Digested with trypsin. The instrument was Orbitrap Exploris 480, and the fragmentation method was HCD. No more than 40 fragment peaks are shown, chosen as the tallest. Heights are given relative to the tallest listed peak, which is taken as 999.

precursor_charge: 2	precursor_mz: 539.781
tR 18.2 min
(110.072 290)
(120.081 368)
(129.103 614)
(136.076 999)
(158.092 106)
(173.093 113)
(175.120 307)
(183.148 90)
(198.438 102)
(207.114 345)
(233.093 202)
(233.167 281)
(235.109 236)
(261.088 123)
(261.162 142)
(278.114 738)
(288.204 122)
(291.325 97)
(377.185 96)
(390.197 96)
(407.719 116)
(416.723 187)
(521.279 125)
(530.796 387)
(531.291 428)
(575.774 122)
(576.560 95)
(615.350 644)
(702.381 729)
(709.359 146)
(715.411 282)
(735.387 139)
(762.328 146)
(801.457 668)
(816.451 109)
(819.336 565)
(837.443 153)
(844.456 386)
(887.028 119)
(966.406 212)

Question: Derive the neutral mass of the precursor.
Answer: A neutral mass of 1077.547 Da follows from (m/z − 1.00728) × 2.

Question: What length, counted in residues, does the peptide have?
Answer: Number of residues: 9.

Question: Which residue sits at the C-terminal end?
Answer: It is arginine (R).

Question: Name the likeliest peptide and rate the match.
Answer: YNVSPETIR
Chance of being right: 99%

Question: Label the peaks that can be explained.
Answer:
- 136.076: Imm-Y
- 158.092: y(1)-NH3
- 175.120: y(1)
- 261.088: b(2)-NH3
- 278.114: b(2)
- 288.204: y(2)
- 377.185: b(3)
- 615.350: y(5)
- 702.381: y(6)
- 801.457: y(7)

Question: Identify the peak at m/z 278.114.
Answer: m/z 278.114 is labelled b(2), which refers to the first 2 residues (YN), charge 1+.

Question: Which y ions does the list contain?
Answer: y1, y2, y5, y6 and y7.